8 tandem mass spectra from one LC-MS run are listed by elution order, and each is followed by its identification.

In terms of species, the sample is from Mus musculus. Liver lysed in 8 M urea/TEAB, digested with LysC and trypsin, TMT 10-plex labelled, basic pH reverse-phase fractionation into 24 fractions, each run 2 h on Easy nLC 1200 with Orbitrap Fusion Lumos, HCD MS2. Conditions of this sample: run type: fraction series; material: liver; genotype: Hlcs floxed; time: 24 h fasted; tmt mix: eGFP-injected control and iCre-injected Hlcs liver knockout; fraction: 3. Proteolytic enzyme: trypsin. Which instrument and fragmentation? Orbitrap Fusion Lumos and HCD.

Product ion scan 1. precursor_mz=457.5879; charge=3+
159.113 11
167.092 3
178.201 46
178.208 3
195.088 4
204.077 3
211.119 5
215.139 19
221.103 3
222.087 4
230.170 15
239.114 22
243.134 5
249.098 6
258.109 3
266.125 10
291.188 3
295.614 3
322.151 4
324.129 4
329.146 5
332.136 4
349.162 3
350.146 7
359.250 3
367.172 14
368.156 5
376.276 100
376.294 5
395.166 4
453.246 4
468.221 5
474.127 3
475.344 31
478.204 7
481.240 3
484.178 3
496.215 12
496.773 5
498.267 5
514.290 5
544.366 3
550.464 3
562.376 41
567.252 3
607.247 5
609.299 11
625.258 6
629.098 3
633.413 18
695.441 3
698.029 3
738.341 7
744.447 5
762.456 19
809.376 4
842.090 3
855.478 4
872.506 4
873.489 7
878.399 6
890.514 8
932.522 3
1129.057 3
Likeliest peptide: LETHQEASVK[+229.1629]
Conf.: 0.99
Also possible: none close
Mods: a TMT 6/10/11-plex tag on K10 | Molecular formula: C56[13C]4H100N15[15N]O20 | Source protein: Hexokinase-4 (Gck, P52792) | Species: Mus musculus
Fragment ions:
y_1	376.276
y_2	475.344
y_3	562.376
y_4	633.413
y_5	762.456
y_6	890.514
y_7++	514.290
b_2	243.134
b_4	481.240
b_5	609.299
b_6	738.341
b_7	809.376
y_1-NH3	359.250
y_3-H2O	544.366
y_5-H2O	744.447
y_6-H2O	872.506
y_6-NH3	873.489
b_8-H2O	878.399
a_2	215.139
a_4	453.246
int(TH-CO)	211.119
int(TH-H2O)	221.103
int(TH)	239.114
int(QE)	258.109
int(HQ)	266.125
int(QEA)	329.146
int(THQ-H2O)	349.162
int(ETH-H2O)	350.146
int(THQ)	367.172
int(ETH)	368.156
int(HQE)	395.166
int(ETHQ)	496.215
whole tag	230.170

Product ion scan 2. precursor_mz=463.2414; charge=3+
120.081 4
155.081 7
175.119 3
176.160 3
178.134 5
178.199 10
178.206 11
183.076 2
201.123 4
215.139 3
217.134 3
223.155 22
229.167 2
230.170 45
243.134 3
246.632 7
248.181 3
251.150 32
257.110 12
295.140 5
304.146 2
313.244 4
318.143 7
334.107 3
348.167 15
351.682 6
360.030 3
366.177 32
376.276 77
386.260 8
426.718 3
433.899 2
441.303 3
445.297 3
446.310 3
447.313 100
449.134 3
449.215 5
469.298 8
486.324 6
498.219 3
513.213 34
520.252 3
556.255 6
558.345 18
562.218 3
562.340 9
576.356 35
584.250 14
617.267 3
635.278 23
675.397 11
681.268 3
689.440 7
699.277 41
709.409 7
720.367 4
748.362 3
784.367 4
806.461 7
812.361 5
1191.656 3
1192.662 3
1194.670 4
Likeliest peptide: HLDM[+15.9949]ADLEAK[+229.1629]
Conf.: 0.99
Also possible: none close
Mods: oxidation on M4 and a TMT 6/10/11-plex tag on K10 | Molecular formula: C56[13C]4H99N14[15N]O20S | Source protein: 2-amino-3-ketobutyrate coenzyme A ligase, mitochondrial (Gcat, O88986) | Species: Mus musculus
Fragment ions:
y_1	376.276
y_2	447.313
y_3	576.356
y_4	689.440
b_2	251.150
b_3	366.177
b_4	513.213
b_4++	257.110
b_5	584.250
b_6	699.277
b_7	812.361
y_3-H2O	558.345
b_3-H2O	348.167
b_4-CH4SO	449.215
b_5-CH4SO	520.252
b_6-CH4SO	635.278
b_6-H2O	681.268
b_7-CH4SO	748.362
a_2	223.155
a_5	556.255
a_7	784.367
int(LE-CO)	215.139
int(LE)	243.134
int(DM[+15.9949]A)	334.107
int(DM[+15.9949]AD)	449.134
whole tag	230.170

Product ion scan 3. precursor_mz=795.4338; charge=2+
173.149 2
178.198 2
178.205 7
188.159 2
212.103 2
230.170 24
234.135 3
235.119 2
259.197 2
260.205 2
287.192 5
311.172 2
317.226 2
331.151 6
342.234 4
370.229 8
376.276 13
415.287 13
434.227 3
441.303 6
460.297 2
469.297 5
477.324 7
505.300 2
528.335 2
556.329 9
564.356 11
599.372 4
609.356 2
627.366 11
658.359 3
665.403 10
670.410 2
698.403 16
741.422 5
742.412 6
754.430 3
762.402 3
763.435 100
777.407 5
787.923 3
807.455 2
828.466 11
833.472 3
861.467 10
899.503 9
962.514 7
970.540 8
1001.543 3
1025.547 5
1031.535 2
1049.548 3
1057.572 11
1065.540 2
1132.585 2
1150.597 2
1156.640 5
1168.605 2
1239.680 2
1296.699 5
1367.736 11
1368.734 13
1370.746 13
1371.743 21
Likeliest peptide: [+229.1629]-GM[+15.9949]VSAAYTSTK[+229.1629]
Conf.: 0.99
Also possible: none close
Mods: a TMT 6/10/11-plex tag on the N-terminus, oxidation on M2 and a TMT 6/10/11-plex tag on K11 | Molecular formula: C63[13C]8H118N14[15N]2O22S | Source protein: Perilipin-3 (Plin3, Q9DBG5) | Species: Mus musculus | Cleavage: one end was not made by the enzyme
Fragment ions:
y_1	376.276
y_2	477.324
y_3	564.356
y_4	665.403
y_5	828.466
y_6	899.503
y_7	970.540
y_8	1057.572
y_9	1156.640
b_1	287.192
b_2	434.227
b_6	762.402
y_2-NH3	460.297
y_10-CH4SO	1239.680
b_2-CH4SO	370.229
b_3-CH4SO	469.297
b_4-CH4SO	556.329
b_5-CH4SO	627.366
b_6-CH4SO	698.403
b_7-CH4SO	861.467
b_8-CH4SO	962.514
b_9-CH4SO	1049.548
b_10-CH4SO	1150.597
a_1	259.197
a_3	505.300
parent-CH4SO++	763.435
whole tag	230.170

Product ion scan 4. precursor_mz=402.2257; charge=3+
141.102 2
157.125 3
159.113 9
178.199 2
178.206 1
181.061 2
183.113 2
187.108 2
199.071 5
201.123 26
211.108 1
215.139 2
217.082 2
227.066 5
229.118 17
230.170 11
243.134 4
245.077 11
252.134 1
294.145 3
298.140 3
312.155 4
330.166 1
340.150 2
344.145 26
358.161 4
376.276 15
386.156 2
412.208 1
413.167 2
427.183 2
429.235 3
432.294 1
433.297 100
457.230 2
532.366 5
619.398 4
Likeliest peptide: DILDETAAK[+229.1629]
Conf.: 0.98
Also possible: none close
Mods: a TMT 6/10/11-plex tag on K9 | Molecular formula: C49[13C]4H90N11[15N]O19
Fragment ions:
y_1	376.276
y_4	619.398
b_2	229.118
b_4	457.230
b_2-H2O	211.108
a_2	201.123
a_4	429.235
int(LDE-H2O)	340.150
int(LDE)	358.161
whole tag	230.170

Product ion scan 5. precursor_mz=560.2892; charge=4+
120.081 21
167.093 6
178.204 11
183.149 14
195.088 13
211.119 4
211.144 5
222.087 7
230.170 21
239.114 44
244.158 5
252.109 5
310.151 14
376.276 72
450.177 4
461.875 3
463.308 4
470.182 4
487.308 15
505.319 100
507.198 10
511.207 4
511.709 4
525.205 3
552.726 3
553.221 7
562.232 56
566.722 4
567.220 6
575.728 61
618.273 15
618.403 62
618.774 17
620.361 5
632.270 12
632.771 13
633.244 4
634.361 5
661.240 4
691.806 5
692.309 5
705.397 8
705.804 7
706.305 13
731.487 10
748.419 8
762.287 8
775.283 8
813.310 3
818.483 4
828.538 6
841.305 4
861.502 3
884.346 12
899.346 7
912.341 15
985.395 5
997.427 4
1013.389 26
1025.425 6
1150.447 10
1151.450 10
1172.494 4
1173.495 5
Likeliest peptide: THAC[+57.0215]YEHNHIFPLLEK[+229.1629]
Conf.: 0.99
Also possible: none close
Mods: carbamidomethylation on C4 and a TMT 6/10/11-plex tag on K16 | Molecular formula: C99[13C]4H153N26[15N]O27S | Source protein: Phenylalanine-4-hydroxylase (Pah, P16331) | Species: Mus musculus
Fragment ions:
y_1	376.276
y_2	505.319
y_3	618.403
y_4	731.487
y_5	828.538
b_2	239.114
b_3	310.151
b_4	470.182
b_5	633.244
b_6	762.287
b_7	899.346
b_7++	450.177
b_8	1013.389
b_8++	507.198
b_9	1150.447
b_9++	575.728
b_10++	632.270
b_11++	705.804
y_2-H2O	487.308
y_2-H2O++	244.158
b_9-H2O++	566.722
b_9-NH3++	567.220
a_2	211.119
a_8	985.395
int(PL-CO)	183.149
int(PL)	211.144
int(HN)	252.109
imm. F	120.081
whole tag	230.170
b_10++ isotope	632.771
b_9 isotope	1151.450

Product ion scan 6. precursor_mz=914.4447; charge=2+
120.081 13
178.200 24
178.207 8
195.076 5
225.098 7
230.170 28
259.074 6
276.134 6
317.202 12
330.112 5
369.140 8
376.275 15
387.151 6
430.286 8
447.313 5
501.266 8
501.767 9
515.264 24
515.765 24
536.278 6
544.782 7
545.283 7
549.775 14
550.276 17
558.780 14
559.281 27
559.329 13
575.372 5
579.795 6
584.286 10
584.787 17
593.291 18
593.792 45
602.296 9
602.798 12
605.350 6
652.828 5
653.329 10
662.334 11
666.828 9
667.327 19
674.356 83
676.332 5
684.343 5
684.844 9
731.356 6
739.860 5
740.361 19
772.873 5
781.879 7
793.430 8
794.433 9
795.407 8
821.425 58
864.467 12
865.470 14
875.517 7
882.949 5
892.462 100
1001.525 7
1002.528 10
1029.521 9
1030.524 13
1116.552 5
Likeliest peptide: [+229.1629]-SIEDFAHSSFQM[+15.9949]AL
Conf.: 0.99
Also possible: none close
Mods: a TMT 6/10/11-plex tag on the N-terminus and oxidation on M12 | Molecular formula: C78[13C]4H123N18[15N]O26S | Source protein: Isocitrate dehydrogenase [NADP] cytoplasmic (Idh1, O88844) | Species: Mus musculus | Cleavage: one end was not made by the enzyme
Fragment ions:
b_1	317.202
b_2	430.286
b_3	559.329
b_4	674.356
b_5	821.425
b_6	892.462
b_7	1029.521
b_7++	515.264
b_8	1116.552
b_8++	558.780
b_9++	602.296
b_11++	739.860
b_8-H2O++	549.775
b_9-H2O++	593.291
b_10-H2O++	666.828
a_5	793.430
a_6	864.467
a_7	1001.525
int(HS)	225.098
int(FQ)	276.134
imm. F	120.081
whole tag	230.170
b_7++ isotope	515.765
b_8-H2O++ isotope	550.276
b_9++ isotope	602.798
a_5 isotope	794.433
a_6 isotope	865.470

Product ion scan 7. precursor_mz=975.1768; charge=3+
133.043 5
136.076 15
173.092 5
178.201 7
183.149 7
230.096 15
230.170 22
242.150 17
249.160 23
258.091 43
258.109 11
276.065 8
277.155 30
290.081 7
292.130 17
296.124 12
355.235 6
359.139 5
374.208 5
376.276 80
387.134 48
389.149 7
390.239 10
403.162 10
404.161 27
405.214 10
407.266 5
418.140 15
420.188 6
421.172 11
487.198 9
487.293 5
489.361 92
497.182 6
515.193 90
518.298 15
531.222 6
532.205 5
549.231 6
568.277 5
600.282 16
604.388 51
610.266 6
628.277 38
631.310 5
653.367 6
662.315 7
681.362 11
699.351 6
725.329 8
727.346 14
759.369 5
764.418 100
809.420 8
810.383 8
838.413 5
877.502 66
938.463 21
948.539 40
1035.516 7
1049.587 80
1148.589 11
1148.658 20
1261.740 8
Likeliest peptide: YLLQYQEPIPC[+57.0215]EQLVTALC[+57.0215]DIK[+229.1629]
Conf.: 0.99
Also possible: none close
Mods: carbamidomethylation on C11, carbamidomethylation on C19 and a TMT 6/10/11-plex tag on K22 | Molecular formula: C129[13C]4H212N29[15N]O39S2 | Source protein: Proteasome subunit alpha type-4 (Psma4, Q9R1P0) | Species: Mus musculus
Fragment ions:
y_1	376.276
y_2	489.361
y_3	604.388
y_4	764.418
y_5	877.502
y_6	948.539
y_7	1049.587
y_8	1148.658
y_9	1261.740
b_2	277.155
b_3	390.239
b_4	518.298
b_5	681.362
b_6	809.420
b_7	938.463
b_8	1035.516
a_2	249.160
a_5	653.367
int(TA)	173.092
int(PC[+57.0215]-CO)	230.096
int(LQ)	242.150
int(PC[+57.0215])	258.091
int(QE)	258.109
int(C[+57.0215]D)	276.065
int(C[+57.0215]E)	290.081
int(QY)	292.130
int(LLQ)	355.235
int(PC[+57.0215]E)	387.134
int(LC[+57.0215]D)	389.149
int(YQE-H2O)	403.162
int(LQY)	405.214
int(C[+57.0215]EQ)	418.140
int(QYQ)	420.188
int(YQE)	421.172
int(PC[+57.0215]EQ)	515.193
int(C[+57.0215]EQL)	531.222
int(QYQE)	549.231
int(PC[+57.0215]EQL)	628.277
int(PIPC[+57.0215]EQ)	725.329
int(PC[+57.0215]EQLV)	727.346
imm. C(cam)	133.043
imm. Y	136.076
whole tag	230.170

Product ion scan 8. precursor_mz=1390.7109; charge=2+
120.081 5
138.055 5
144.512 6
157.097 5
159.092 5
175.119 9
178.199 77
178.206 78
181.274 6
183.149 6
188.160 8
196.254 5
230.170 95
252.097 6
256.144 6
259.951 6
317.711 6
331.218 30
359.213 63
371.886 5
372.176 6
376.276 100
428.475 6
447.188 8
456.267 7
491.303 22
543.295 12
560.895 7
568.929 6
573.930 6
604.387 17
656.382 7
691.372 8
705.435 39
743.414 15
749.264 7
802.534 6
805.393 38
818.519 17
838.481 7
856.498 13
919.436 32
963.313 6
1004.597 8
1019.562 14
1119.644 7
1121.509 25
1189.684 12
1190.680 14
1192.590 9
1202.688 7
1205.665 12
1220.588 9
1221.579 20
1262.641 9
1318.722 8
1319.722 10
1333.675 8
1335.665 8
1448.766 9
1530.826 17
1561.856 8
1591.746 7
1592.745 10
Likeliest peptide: [+229.1629]-EPSFDNW[+15.9949]VIEEANWLTLDK[+229.1629]
Conf.: 0.90
Also possible: none close
Mods: a TMT 6/10/11-plex tag on the N-terminus, oxidation on W7 and a TMT 6/10/11-plex tag on K19 | Molecular formula: C122[13C]8H192N26[15N]2O39 | Source protein: Glycine N-methyltransferase (Gnmt, Q9QXF8) | Species: Mus musculus
Fragment ions:
y_1	376.276
y_2	491.303
y_3	604.387
y_4	705.435
y_5	818.519
y_6	1004.597
y_8	1189.684
y_9	1318.722
b_1	359.213
b_2	456.267
b_3	543.295
b_5	805.393
b_6	919.436
b_7	1121.509
b_8	1220.588
b_9	1333.675
b_11	1591.746
a_1	331.218
a_8	1192.590
int(IEE)	372.176
int(PSFD)	447.188
imm. F	120.081
imm. W	159.092
whole tag	230.170
y_8 isotope	1190.680
y_9 isotope	1319.722
b_11 isotope	1592.745